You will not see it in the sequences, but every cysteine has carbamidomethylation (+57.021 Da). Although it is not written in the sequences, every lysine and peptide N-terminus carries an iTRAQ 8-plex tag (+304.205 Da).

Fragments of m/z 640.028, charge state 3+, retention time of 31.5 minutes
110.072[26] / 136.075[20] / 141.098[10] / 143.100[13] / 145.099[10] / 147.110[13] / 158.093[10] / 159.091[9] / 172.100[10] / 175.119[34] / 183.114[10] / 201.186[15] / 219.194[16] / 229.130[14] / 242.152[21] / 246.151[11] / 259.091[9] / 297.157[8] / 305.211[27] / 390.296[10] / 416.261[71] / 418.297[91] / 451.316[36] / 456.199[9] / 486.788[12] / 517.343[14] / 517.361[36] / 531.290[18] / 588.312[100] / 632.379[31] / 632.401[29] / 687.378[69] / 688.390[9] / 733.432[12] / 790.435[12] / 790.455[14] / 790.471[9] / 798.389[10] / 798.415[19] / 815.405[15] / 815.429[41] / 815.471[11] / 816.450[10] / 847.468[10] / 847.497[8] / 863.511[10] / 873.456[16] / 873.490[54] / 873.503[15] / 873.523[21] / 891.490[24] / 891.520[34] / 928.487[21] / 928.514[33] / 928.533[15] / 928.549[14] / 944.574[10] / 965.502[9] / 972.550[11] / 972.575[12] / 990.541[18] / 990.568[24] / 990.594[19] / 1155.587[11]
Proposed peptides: {"IVN[+0.9840]TGTVLQVGDGIAR": "secure"}
PTMs: deamidation on N3
Chemical formula: C76[13C]7H144N23[15N]O27
Calculated monoisotopic mass: 1917.0838 Da
Bonds covered: 14 of 15
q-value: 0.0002
Neutral mass: 1917.062 Da
Residues the ladder does not order: G13-I14
Assigned peaks:
y1: 175.119
y2: 246.151
y4: 416.261
y5: 531.290
y6: 588.312
y7: 687.378
y8: 815.429
y9: 928.514
b1: 418.297
b2: 517.361
b3: 632.401
b4: 733.432
b5: 790.455
b6: 891.520
b7: 990.568
y1-NH3: 158.093
y2-NH3: 229.130
y8-NH3: 798.415
b6-H2O: 873.503
b7-H2O: 972.575
a1: 390.296
a6: 863.511
internal LQ: 242.152
whole tag: 305.211

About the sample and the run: This one is from Arachis hypogaea. Sample conditions: run type: fraction series; material: shell; extract: high-pH reversed-phase peptide fraction; itraq channels: mixed treatment conditions. Proteins were cut into peptides with trypsin. The mass spectrometer used for acquisition was TripleTOF 5600.